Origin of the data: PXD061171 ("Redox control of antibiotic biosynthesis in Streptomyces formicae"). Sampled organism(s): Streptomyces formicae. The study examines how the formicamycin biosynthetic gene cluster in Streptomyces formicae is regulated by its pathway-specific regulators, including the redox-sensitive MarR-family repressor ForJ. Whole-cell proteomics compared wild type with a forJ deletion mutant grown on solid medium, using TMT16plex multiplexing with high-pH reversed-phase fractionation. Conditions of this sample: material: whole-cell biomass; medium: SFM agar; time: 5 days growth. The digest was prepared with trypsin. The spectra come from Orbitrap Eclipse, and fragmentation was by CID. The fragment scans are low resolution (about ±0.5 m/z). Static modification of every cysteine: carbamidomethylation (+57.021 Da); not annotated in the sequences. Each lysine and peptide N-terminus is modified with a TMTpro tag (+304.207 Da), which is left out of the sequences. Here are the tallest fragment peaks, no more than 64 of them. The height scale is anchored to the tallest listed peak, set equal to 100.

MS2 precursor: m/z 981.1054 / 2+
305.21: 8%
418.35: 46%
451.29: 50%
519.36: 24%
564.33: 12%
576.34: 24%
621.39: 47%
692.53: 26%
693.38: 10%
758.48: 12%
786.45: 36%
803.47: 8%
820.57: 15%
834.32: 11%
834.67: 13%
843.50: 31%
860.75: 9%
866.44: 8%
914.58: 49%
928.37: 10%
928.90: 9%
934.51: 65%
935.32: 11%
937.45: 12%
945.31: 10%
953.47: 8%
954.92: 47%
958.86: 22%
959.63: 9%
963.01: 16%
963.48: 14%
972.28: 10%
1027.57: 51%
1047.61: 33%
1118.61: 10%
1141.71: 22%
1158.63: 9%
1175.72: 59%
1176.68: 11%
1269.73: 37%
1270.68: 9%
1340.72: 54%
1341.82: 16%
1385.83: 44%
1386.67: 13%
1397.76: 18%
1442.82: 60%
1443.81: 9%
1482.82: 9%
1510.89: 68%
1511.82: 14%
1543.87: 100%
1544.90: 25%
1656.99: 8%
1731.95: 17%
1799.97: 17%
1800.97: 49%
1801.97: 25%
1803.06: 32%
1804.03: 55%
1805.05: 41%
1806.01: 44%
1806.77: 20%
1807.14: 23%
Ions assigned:
451.29,y1 +K
564.33,y2 +L
621.39,y3 +G
692.53,y4 +A
820.57,y5 +Q
934.51,y6 +N
1047.61,y7 +I
1118.61,y8 +A
1175.72,y9 +G
1385.83,y11 +PL
1442.82,y12 +G
1543.87,y13 +T
418.35,b1 +I
519.36,b2 +T
576.34,b3 +G
786.45,b5 +PL
843.50,b6 +G
914.58,b7 +A
1027.57,b8 +I
1141.71,b9 +N
1269.73,b10 +Q
1340.72,b11 +A
1397.76,b12 +G
1510.89,b13 +L
803.47,y5-NH3
1158.63,y9-NH3
758.48,a5
972.28,precursor-H2O²⁺
693.38,y4 13C
935.32,y6 13C
1176.68,y9 13C
1270.68,b10 13C
1341.82,b11 13C
1386.67,y11 13C
1443.81,y12 13C
1511.82,b13 13C
1544.90,y13 13C
Peptide call: ITGPLGAINQAGLK - 99%
Monoisotopic mass: 1960.1966 Da; Bond coverage: 12 of 13; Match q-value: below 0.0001; Protein match: DUF8094 domain-containing protein (KY5_2277, A0A291Q727); Residues: 75-88; Species: Streptomyces formicae; Measured neutral mass: 1960.196 Da